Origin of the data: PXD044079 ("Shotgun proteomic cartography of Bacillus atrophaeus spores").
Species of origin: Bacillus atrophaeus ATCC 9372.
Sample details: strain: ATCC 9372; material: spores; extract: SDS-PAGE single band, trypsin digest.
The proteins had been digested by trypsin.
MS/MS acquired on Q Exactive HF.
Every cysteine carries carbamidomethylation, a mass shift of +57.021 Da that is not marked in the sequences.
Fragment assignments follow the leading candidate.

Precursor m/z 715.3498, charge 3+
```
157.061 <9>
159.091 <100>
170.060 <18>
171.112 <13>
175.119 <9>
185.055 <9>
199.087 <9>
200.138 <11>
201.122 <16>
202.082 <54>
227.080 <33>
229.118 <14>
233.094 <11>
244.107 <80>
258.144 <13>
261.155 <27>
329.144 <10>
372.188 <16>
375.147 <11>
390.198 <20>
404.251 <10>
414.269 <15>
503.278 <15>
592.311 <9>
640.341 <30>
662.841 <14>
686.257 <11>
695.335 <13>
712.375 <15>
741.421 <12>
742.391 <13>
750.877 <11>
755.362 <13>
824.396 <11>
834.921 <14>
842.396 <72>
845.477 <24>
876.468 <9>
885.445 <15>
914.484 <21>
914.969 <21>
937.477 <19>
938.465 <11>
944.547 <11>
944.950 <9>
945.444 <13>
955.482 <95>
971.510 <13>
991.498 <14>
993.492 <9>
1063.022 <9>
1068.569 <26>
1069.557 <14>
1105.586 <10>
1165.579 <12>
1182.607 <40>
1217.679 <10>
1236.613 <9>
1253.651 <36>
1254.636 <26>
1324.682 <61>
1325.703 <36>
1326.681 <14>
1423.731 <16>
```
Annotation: 261.155 (y2); 390.198 (y3); 503.278 (y4); 640.341 (y5); 755.362 (y6); 842.396 (y7); 955.482 (y8); 1068.569 (y9); 1182.607 (y10); 1253.651 (y11); 1324.682 (y12); 662.841 (y12²⁺); 1423.731 (y13); 712.375 (y13²⁺); 834.921 (y16²⁺); 885.445 (y17²⁺); 244.107 (b2); 375.147 (b3); 372.188 (y3-H2O); 824.396 (y7-H2O); 937.477 (y8-H2O); 938.465 (y8-NH3); 1165.579 (y10-NH3); 1236.613 (y11-NH3); 171.112 (internal AV); 201.122 (internal LS); 233.094 (internal MT); 258.144 (internal SAV); 159.091 (imm. W)
Peptide call: WGMTSSAVAANILSDHIENK
Probability: 0.99
Elemental formula: C92H146N26O31S
Theoretical neutral mass: 2143.0368 Da
Precursor mass error: -4.3 ppm
Cleavages seen: 15 of 19
Source protein: Rieske [2Fe-2S] oxygenase (BATR1942_02845, A0ABM5LUR7)
Position in protein: 365-384
Taxon: Bacillus atrophaeus
Observed mass: 2143.028 Da